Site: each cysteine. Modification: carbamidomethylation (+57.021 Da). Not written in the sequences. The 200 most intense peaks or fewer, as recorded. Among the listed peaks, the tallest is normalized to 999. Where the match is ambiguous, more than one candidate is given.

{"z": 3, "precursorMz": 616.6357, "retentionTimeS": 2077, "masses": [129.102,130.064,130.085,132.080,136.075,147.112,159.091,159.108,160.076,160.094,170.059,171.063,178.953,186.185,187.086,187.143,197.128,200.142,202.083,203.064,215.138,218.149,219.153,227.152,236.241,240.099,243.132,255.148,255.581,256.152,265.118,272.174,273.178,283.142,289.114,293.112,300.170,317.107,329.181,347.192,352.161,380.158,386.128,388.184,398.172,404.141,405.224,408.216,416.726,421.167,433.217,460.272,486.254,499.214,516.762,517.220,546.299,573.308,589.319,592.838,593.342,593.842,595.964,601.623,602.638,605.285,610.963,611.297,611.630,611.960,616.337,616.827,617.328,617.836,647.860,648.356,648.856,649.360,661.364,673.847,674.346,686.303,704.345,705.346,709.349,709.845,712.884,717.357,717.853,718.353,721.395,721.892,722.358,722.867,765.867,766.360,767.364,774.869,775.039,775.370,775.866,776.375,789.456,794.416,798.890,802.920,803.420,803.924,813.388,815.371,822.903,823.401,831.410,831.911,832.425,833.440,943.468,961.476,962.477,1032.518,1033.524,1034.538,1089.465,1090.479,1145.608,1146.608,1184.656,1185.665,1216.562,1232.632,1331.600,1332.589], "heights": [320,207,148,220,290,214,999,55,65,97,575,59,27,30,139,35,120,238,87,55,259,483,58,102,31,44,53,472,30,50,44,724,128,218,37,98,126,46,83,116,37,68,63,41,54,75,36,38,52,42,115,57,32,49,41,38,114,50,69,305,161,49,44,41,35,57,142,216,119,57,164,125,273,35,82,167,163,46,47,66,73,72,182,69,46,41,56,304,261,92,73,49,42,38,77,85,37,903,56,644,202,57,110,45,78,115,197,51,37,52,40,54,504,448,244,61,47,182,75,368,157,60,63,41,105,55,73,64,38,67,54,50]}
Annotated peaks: y1 = 147.11, y2 = 218.15, y3 = 347.19, y4 = 460.27, y5 = 589.32, y6 = 704.35, y7++ = 416.73, y8 = 961.48, y9 = 1032.52, y9++ = 516.76, y10 = 1145.61, y10++ = 573.31, y11 = 1232.63, y12++ = 673.85, y13++ = 717.36, y14++ = 774.87, y15++ = 831.41, b2 = 300.17, y1-H2O = 129.10, y1-NH3 = 130.09, y3-H2O = 329.18, y8-H2O = 943.47, y14-H2O++ = 765.87, y14-NH3++ = 766.36, y15-NH3++ = 822.90, b12-NH3++ = 686.30, a2 = 272.17, p-NH3+++ = 610.96, int SN = 202.08, int DS = 203.06, int EI-CO = 215.14, int EI = 243.13, int SNS = 289.11, int DSN = 317.11, int DSNS = 404.14, int KDEI = 486.25, immonium W = 159.09, immonium W M+1 = 160.09, y2 M+1 = 219.15, a2 M+1 = 273.18, p-NH3+++ M+1 = 611.30, p-NH3+++ M+2 = 611.63, p-NH3+++ M+3 = 611.96, y12++ M+1 = 674.35, y6 M+1 = 705.35, y13++ M+1 = 717.85, y13++ M+2 = 718.35, y14++ M+1 = 775.37, y14++ M+2 = 775.87, y14++ M+3 = 776.38, y15-NH3++ M+1 = 823.40, y15++ M+1 = 831.91, y8 M+1 = 962.48, y9 M+1 = 1033.52, y10 M+1 = 1146.61
Possible peptides:
  WLDSNSLAEKDEIEAK - 0.90
PTMs: none
Formula: C80H126N20O30
Calculated monoisotopic mass: 1846.8949 Da
Matched intensity: 57%
Cleavages seen: 15 of 15
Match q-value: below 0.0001
Residues the ladder does not order: none

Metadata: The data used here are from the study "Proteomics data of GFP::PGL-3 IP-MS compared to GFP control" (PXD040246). In terms of species, the sample is from Caenorhabditis elegans. Sample details: material: embryos; treatment: heat stress (26 °C); extract: GFP-Trap immunoprecipitation. Proteolytic enzyme: trypsin. Which instrument and fragmentation? Orbitrap Exploris 480 and HCD.